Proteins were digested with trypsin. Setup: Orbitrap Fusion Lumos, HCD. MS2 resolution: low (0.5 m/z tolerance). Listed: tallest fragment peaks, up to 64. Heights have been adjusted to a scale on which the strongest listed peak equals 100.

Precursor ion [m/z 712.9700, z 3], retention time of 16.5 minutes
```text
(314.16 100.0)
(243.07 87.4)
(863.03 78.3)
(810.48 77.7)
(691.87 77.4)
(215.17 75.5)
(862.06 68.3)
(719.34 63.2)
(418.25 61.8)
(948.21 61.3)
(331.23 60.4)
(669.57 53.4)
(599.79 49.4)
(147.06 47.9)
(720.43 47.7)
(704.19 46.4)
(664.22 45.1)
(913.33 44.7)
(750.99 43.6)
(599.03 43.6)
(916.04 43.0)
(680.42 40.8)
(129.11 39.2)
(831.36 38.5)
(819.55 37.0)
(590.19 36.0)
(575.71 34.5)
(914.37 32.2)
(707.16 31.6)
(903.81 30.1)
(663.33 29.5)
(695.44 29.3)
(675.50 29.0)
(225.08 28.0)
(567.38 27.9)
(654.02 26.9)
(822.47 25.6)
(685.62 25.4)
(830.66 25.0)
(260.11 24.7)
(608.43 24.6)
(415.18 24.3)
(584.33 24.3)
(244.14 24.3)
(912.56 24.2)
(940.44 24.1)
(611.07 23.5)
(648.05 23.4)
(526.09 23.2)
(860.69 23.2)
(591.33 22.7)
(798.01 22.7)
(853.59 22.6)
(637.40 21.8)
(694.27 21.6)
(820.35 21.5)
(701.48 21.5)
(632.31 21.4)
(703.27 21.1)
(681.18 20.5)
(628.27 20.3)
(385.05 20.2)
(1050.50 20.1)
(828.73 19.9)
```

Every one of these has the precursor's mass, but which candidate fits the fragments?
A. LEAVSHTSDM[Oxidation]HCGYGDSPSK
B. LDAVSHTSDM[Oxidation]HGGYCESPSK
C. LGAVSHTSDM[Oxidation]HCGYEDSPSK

A, LEAVSHTSDM[Oxidation]HCGYGDSPSK. In terms of matched b and y ions, the counts are 21 for A, 7 for B and 7 for C.

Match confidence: 0.99
Annotation:
147.06 y1+ +K
331.23 y3+ +PS
418.25 y4+ +S
590.19 y6+ +GD
810.48 y8+ +GY
913.33 y9+ +C
1050.50 y10+ +H
526.09 y10++
599.03 y11++ +M[Oxidation]
750.99 y14++ +TSD
819.55 y15++ +H
863.03 y16++ +S
575.71 y16+++
912.56 y17++ +V
948.21 y18++ +A
632.31 y18+++
675.50 y19+++ +E
243.07 b2+ +LE
314.16 b3+ +A
637.40 b6+ +VSH
940.44 b9+ +TSD
664.22 b12++ +M[Oxidation]HC
860.69 b16++
903.81 b17++ +S
129.11 y1-H2O+
225.08 b2-H2O+
215.17 a2+
707.16 parent-H2O+++
914.37 y9+ iso1